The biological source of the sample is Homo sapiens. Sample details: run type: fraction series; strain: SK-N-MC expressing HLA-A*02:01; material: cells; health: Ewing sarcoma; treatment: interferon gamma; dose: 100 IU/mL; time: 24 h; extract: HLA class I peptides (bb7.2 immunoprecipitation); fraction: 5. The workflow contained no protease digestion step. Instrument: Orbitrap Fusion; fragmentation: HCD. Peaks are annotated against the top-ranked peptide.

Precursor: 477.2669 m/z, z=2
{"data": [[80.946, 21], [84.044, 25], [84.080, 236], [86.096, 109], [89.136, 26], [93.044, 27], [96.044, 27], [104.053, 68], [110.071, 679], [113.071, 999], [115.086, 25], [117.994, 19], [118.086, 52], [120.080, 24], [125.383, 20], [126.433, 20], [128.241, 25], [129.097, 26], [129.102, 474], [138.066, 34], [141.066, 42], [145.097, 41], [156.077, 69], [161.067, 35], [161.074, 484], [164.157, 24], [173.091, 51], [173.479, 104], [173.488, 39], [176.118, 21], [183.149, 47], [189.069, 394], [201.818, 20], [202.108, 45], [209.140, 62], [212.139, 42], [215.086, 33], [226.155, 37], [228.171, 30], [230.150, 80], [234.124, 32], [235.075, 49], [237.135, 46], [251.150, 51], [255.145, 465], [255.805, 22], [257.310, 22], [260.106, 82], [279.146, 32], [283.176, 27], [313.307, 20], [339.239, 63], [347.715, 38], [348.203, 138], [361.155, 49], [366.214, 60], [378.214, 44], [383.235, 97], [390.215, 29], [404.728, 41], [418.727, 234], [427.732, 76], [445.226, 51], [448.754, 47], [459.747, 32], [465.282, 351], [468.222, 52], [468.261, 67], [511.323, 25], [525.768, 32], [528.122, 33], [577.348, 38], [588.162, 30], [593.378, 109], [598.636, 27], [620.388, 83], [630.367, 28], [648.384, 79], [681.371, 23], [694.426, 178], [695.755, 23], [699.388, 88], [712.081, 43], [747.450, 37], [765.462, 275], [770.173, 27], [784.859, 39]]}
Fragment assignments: 118.086 y1 +V, 255.145 y2 +H, 465.282 y4 +PL, 593.378 y5 +K, 694.426 y6 +T, 347.715 y6²⁺, 765.462 y7 +A, 383.235 y7²⁺, 448.754 y8²⁺ +M, 189.069 b2 +GM, 260.106 b3 +A, 361.155 b4 +T, 699.388 b7 +KPL, 418.727 b8²⁺ +H, 237.135 y2-H2O, 747.450 y7-H2O, 681.371 b7-H2O, 161.074 a2, 468.261 p-H2O²⁺, 145.097 int AT-CO, 173.091 int AT, 212.139 int TK-H2O, 226.155 int KP, 230.150 int TK, 251.150 int LH, 339.239 int KPL, 348.203 int PLH, 84.080 immonium K-NH3, 86.096 immonium L/I, 104.053 immonium M, 110.071 immonium H
Sequences that fit: {"GMATKPLHV": "high, 99%"}
Error: +3.0 ppm
Share of listed intensity explained: 58%
Bonds covered: 7 of 8
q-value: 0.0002
Protein match: NGFI-A-binding protein 2 (NAB2, Q15742)
Protein's organism: Homo sapiens
Order not fixed by the main ion series: P6-L7